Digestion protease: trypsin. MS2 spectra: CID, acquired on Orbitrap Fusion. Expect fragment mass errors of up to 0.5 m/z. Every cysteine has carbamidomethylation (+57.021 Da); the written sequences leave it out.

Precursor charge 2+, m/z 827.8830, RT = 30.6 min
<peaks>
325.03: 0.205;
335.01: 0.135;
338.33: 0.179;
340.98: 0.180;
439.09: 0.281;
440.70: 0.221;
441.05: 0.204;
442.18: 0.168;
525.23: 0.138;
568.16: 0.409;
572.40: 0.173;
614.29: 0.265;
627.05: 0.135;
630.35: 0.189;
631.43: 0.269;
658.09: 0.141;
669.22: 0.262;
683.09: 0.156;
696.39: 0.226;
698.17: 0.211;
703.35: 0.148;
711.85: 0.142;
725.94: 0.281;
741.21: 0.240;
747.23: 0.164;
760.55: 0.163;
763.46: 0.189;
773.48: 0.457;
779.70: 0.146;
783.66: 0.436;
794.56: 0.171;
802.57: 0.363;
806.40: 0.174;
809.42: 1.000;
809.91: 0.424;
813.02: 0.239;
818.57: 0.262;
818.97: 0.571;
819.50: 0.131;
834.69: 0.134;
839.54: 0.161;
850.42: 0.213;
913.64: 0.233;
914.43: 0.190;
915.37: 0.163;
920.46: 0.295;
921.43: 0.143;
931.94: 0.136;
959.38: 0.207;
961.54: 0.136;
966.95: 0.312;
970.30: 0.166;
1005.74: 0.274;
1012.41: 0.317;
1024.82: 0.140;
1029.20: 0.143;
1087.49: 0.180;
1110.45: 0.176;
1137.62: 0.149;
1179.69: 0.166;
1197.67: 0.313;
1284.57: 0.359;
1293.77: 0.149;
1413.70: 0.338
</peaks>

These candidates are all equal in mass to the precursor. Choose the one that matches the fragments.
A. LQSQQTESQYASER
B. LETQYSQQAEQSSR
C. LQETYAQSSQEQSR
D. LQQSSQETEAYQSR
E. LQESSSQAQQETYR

E, which is LQESSSQAQQETYR.

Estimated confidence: 99%
Explained peaks: 338.33 -> y2+ | 439.09 -> y3+ | 568.16 -> y4+ | 696.39 -> y5+ | 1110.45 -> y9+ | 1197.67 -> y10+ | 1284.57 -> y11+ | 1413.70 -> y12+ | 760.55 -> b7+ | 959.38 -> b9+ | 1087.49 -> b10+ | 806.40 -> y6-H2O+ | 614.29 -> b6-H2O+ | 818.97 -> parent-H2O++